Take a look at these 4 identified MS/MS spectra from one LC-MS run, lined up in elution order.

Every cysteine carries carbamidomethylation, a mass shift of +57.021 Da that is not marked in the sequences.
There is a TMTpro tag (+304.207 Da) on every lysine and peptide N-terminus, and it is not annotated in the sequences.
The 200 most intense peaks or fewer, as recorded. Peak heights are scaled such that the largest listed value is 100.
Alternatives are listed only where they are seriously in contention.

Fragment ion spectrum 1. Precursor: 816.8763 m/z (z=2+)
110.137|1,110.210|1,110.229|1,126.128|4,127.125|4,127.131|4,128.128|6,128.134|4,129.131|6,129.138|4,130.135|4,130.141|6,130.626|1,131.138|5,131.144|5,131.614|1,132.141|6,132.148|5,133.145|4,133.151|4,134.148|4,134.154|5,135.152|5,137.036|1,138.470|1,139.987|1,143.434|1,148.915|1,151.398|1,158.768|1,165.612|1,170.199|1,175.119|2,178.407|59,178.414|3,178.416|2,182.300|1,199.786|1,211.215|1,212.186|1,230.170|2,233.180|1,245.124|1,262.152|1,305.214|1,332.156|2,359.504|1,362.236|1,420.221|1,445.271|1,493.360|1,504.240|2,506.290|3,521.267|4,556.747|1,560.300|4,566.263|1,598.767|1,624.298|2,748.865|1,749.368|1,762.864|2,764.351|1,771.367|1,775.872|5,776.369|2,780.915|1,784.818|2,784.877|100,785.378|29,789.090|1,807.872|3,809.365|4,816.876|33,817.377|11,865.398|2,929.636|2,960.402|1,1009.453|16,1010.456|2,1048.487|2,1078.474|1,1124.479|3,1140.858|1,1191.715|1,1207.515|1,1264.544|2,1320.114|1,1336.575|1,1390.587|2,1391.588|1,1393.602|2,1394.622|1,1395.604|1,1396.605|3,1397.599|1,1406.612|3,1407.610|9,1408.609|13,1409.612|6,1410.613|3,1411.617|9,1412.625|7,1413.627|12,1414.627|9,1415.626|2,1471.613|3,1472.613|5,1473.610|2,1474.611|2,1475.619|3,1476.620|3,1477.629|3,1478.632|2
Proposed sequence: GM[Oxidation]DGSTNETASSR - fairly confident
Calculated monoisotopic mass: 1631.7382 Da; Mass error: -0.1 ppm; Explained intensity: 58%; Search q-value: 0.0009; Source protein: RRP15-like protein (RRP15, Q9Y3B9); Observed mass: 1631.738 Da
Annotated peaks:
126.13 → tag reporter
127.13 → tag reporter
127.13 → tag reporter
128.13 → tag reporter
128.13 → tag reporter
129.13 → tag reporter
129.14 → tag reporter
130.14 → tag reporter
130.14 → tag reporter
131.14 → tag reporter
131.14 → tag reporter
132.14 → tag reporter
132.15 → tag reporter
133.15 → tag reporter
133.15 → tag reporter
134.15 → tag reporter
134.15 → tag reporter
135.15 → tag reporter
175.12 → y1
245.12 → y2-NH3
262.15 → y2
305.21 → intact tag
332.16 → y3-NH3
362.24 → b1
420.22 → y4
445.27 → b2-CH4SO
504.24 → y5-NH3
521.27 → y5
560.30 → b3-CH4SO
624.30 → b3
764.35 → y7
784.88 → precursor-CH4SO^2
785.38 → precursor-CH4SO^2 isotope
807.87 → precursor-H2O^2
816.88 → precursor^2
817.38 → precursor^2 isotope
865.40 → y8
1009.45 → y10
1010.46 → y10 isotope
1048.49 → b8-CH4SO
1124.48 → y11
1207.52 → y12-CH4SO

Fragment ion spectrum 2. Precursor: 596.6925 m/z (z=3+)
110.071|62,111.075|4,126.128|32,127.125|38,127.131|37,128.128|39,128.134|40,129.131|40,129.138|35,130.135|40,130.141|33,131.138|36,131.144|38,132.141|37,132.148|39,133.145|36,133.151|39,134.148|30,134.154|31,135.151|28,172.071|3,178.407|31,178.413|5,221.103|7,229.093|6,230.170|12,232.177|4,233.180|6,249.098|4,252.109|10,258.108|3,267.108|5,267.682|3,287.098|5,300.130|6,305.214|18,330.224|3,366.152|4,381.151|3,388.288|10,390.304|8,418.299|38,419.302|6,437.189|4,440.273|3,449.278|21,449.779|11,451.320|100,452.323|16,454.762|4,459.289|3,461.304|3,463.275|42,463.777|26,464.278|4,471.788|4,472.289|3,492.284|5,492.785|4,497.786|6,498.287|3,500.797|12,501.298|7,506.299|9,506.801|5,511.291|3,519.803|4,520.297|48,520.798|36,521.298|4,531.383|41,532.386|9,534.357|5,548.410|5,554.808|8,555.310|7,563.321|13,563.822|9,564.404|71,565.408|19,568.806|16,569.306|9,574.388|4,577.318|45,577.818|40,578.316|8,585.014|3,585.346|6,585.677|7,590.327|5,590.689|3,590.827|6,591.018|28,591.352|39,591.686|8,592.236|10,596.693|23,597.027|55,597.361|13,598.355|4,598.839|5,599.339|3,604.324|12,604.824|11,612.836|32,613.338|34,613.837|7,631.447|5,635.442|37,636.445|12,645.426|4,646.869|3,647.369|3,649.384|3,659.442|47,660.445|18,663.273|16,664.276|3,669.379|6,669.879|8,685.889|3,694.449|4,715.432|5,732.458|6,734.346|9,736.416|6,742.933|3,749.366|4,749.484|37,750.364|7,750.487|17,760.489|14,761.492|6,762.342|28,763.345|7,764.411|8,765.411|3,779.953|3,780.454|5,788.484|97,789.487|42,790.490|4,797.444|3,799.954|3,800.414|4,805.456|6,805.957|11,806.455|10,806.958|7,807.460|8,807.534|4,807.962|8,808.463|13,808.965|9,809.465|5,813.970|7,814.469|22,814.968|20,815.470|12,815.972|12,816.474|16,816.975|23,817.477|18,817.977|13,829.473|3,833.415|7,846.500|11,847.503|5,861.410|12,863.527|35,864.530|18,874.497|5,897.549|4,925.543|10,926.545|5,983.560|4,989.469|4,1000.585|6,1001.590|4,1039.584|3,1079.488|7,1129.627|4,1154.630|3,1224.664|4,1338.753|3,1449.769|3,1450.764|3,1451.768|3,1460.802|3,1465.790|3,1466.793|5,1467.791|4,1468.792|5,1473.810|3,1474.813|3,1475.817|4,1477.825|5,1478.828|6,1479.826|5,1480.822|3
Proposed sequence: LLQEHNNALK - confident
Calculated monoisotopic mass: 1787.0551 Da; Mass error: +0.3 ppm; Explained intensity: 72%; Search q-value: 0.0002; Source protein: Optineurin (OPTN, Q96CV9); Observed mass: 1787.056 Da
Annotated peaks:
110.07 → imm H
111.08 → imm H isotope
126.13 → tag reporter
127.13 → tag reporter
127.13 → tag reporter
128.13 → tag reporter
128.13 → tag reporter
129.13 → tag reporter
129.14 → tag reporter
130.14 → tag reporter
130.14 → tag reporter
131.14 → tag reporter
131.14 → tag reporter
132.14 → tag reporter
132.15 → tag reporter
133.15 → tag reporter
133.15 → tag reporter
134.15 → tag reporter
134.15 → tag reporter
135.15 → tag reporter
229.09 → int(NN)
249.10 → int(EH-H2O)
252.11 → int(HN)
258.11 → int(QE)
267.11 → int(EH)
300.13 → int(NNA)
305.21 → intact tag
366.15 → int(HNN)
381.15 → int(EHN)
390.30 → a1
418.30 → b1
419.30 → b1 isotope
437.19 → int(HNNA)
451.32 → y1
452.32 → y1 isotope
454.76 → b5-NH3^2
463.28 → b5^2
463.78 → b5^2 isotope
464.28 → b5^2 2nd isotope
492.28 → y6-NH3^2
492.79 → y6-NH3^2 isotope
500.80 → y6^2
501.30 → y6^2 isotope
511.29 → b6-H2O^2
520.30 → b6^2
520.80 → b6^2 isotope
521.30 → b6^2 2nd isotope
531.38 → b2
532.39 → b2 isotope
564.40 → y2
565.41 → y2 isotope
568.81 → b7-NH3^2
569.31 → b7-NH3^2 isotope
577.32 → b7^2
577.82 → b7^2 isotope
578.32 → b7^2 2nd isotope
590.69 → precursor-H2O^3
591.02 → precursor-NH3^3
591.35 → precursor-NH3^3 isotope
591.69 → precursor-NH3^3 2nd isotope
596.69 → precursor^3
604.32 → b8-NH3^2
604.82 → b8-NH3^2 isotope
612.84 → b8^2
613.34 → b8^2 isotope
613.84 → b8^2 2nd isotope
631.45 → a3
635.44 → y3
636.45 → y3 isotope
659.44 → b3
660.45 → b3 isotope
669.38 → b9^2
669.88 → b9^2 isotope
685.89 → y9^2
732.46 → y4-NH3
749.48 → y4
750.49 → y4 isotope
760.49 → a4
761.49 → a4 isotope
788.48 → b4
789.49 → b4 isotope
790.49 → b4 2nd isotope
846.50 → y5-NH3
847.50 → y5-NH3 isotope
863.53 → y5
864.53 → y5 isotope
897.55 → a5
925.54 → b5
926.55 → b5 isotope
983.56 → y6-NH3
1000.59 → y6
1001.59 → y6 isotope
1039.58 → b6
1129.63 → y7
1224.66 → b8

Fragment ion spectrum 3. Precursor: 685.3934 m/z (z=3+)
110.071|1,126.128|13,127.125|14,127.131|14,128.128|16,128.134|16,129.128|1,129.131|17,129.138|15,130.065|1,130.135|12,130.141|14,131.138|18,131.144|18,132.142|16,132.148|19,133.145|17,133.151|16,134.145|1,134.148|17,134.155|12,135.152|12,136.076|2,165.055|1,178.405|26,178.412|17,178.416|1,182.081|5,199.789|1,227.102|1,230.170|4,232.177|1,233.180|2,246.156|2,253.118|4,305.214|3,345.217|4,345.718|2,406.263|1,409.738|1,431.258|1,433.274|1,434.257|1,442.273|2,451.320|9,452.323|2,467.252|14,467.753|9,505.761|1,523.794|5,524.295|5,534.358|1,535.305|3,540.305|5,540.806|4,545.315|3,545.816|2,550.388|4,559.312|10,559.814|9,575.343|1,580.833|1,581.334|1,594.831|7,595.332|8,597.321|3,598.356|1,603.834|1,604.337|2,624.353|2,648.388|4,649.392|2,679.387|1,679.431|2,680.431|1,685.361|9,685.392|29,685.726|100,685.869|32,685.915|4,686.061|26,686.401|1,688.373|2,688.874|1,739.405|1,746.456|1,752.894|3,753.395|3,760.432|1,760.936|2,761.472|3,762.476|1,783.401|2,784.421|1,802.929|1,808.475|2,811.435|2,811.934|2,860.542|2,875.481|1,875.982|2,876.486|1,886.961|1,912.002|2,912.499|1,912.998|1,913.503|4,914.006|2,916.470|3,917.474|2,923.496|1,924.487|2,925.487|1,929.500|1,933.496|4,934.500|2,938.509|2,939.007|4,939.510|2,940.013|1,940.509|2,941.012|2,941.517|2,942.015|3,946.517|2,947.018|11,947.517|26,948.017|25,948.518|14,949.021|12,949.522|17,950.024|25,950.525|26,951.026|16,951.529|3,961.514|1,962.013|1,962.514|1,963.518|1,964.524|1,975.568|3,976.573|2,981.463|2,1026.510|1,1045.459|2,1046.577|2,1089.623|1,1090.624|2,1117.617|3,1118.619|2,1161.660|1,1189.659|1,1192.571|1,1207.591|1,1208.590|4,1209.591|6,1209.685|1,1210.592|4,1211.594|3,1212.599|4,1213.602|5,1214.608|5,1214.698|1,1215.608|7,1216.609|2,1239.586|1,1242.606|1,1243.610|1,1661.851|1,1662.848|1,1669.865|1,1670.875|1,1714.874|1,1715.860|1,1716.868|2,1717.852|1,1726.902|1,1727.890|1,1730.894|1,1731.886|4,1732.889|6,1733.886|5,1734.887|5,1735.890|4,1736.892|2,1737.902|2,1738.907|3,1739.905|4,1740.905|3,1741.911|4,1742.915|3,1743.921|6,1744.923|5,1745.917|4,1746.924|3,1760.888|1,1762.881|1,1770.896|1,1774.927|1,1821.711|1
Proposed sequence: TELLVDRDEEVK - fairly confident
Calculated monoisotopic mass: 2053.1552 Da; Mass error: +1.5 ppm; Explained intensity: 34%; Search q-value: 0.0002; Source protein: Ethanolamine kinase 1 (ETNK1, Q9HBU6); Observed mass: 2053.158 Da
Annotated peaks:
126.13 → tag reporter
127.13 → tag reporter
127.13 → tag reporter
128.13 → tag reporter
128.13 → tag reporter
129.13 → tag reporter
129.13 → tag reporter
129.14 → tag reporter
130.14 → tag reporter
130.14 → tag reporter
131.14 → tag reporter
131.14 → tag reporter
132.14 → tag reporter
132.15 → tag reporter
133.15 → tag reporter
133.15 → tag reporter
134.15 → tag reporter
134.15 → tag reporter
134.16 → tag reporter
135.15 → tag reporter
305.21 → intact tag
406.26 → b1
451.32 → y1
452.32 → y1 isotope
535.31 → b2
540.31 → y6^2
540.81 → y6^2 isotope
550.39 → y2
648.39 → b3
649.39 → b3 isotope
679.39 → precursor-H2O^3
679.43 → y3
680.43 → y3 isotope
685.39 → precursor^3
688.37 → b9^2
688.87 → b9^2 isotope
752.89 → b10^2
753.40 → b10^2 isotope
760.43 → y10^2
760.94 → y10^2 isotope
761.47 → b4
762.48 → b4 isotope
808.48 → y4
860.54 → b5
923.50 → y5
975.57 → b6
976.57 → b6 isotope

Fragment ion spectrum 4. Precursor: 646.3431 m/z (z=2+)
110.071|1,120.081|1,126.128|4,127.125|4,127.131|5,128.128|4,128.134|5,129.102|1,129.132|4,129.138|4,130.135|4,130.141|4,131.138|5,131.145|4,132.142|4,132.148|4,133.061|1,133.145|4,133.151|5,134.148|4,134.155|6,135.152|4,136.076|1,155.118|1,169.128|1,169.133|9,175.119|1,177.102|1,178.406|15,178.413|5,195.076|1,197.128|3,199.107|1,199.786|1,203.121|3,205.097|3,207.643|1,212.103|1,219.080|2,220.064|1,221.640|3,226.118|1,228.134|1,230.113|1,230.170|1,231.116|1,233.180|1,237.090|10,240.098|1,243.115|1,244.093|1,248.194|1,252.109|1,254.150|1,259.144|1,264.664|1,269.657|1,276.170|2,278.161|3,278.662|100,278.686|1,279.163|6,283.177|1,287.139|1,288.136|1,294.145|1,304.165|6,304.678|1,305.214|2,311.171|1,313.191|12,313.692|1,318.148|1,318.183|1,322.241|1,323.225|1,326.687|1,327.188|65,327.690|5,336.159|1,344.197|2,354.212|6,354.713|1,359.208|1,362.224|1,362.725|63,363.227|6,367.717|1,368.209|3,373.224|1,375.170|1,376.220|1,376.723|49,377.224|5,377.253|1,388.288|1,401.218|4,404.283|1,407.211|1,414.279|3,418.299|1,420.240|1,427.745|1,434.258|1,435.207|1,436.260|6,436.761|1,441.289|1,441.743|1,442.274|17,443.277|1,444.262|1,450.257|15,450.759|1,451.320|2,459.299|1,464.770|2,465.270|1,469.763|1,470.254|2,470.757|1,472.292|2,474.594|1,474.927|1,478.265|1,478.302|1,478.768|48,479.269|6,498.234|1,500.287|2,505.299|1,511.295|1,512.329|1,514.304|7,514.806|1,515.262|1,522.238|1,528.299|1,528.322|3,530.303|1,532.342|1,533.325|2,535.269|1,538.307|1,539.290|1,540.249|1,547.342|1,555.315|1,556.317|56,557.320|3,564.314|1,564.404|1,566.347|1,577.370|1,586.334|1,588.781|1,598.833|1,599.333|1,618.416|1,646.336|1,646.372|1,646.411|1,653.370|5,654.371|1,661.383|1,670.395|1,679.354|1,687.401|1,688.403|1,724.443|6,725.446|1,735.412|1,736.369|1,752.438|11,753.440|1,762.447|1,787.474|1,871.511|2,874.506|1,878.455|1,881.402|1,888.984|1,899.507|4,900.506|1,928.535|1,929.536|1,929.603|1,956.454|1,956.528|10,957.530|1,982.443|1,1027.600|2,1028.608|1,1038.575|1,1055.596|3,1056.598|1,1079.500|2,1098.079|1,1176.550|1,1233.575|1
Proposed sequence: HNPVFGVMS - confident
Calculated monoisotopic mass: 1290.6715 Da; Mass error: +0.1 ppm; Explained intensity: 52%; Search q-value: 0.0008; Observed mass: 1290.672 Da
Annotated peaks:
110.07 → imm H
120.08 → imm F
126.13 → tag reporter
127.13 → tag reporter
127.13 → tag reporter
128.13 → tag reporter
128.13 → tag reporter
129.13 → tag reporter
129.14 → tag reporter
130.14 → tag reporter
130.14 → tag reporter
131.14 → tag reporter
131.15 → tag reporter
132.14 → tag reporter
132.15 → tag reporter
133.15 → tag reporter
133.15 → tag reporter
134.15 → tag reporter
134.16 → tag reporter
135.15 → tag reporter
169.13 → int(PV-CO)
177.10 → int(FG-CO)
197.13 → int(PV)
203.12 → int(VM-CO)
205.10 → int(FG)
212.10 → int(NP)
219.08 → y2-H2O
231.12 → int(VM)
237.09 → y2
288.14 → int(GVM)
304.17 → int(VFG)
305.21 → intact tag
311.17 → int(NPV)
318.15 → y3-H2O
336.16 → y3
344.20 → int(PVF)
367.72 → b4-H2O^2
368.21 → b4-NH3^2
375.17 → y4-H2O
376.72 → b4^2
377.22 → b4^2 isotope
401.22 → int(PVFG)
414.28 → a1
435.21 → int(FGVM)
441.74 → b5-NH3^2
442.27 → b1
443.28 → b1 isotope
450.26 → b5^2
450.76 → b5^2 isotope
469.76 → b6-H2O^2
470.25 → b6-NH3^2
470.76 → b6-NH3^2 isotope
478.77 → b6^2
479.27 → b6^2 isotope
500.29 → int(PVFGV)
522.24 → y5-H2O
528.30 → b7^2
528.32 → a2
538.31 → b2-H2O
539.29 → b2-NH3
540.25 → y5
556.32 → b2
557.32 → b2 isotope
653.37 → b3
654.37 → b3 isotope
724.44 → a4
725.45 → a4 isotope
735.41 → b4-NH3
736.37 → y7
752.44 → b4
753.44 → b4 isotope
871.51 → a5
899.51 → b5
900.51 → b5 isotope
928.54 → a6
929.54 → a6 isotope
956.53 → b6
957.53 → b6 isotope
1027.60 → a7
1028.61 → a7 isotope
1038.58 → b7-NH3
1055.60 → b7
1056.60 → b7 isotope

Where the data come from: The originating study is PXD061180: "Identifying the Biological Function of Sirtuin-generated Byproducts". This one is from Homo sapiens. The sample was digested using trypsin. Acquisition details: instrument Orbitrap Fusion Lumos, fragmentation HCD.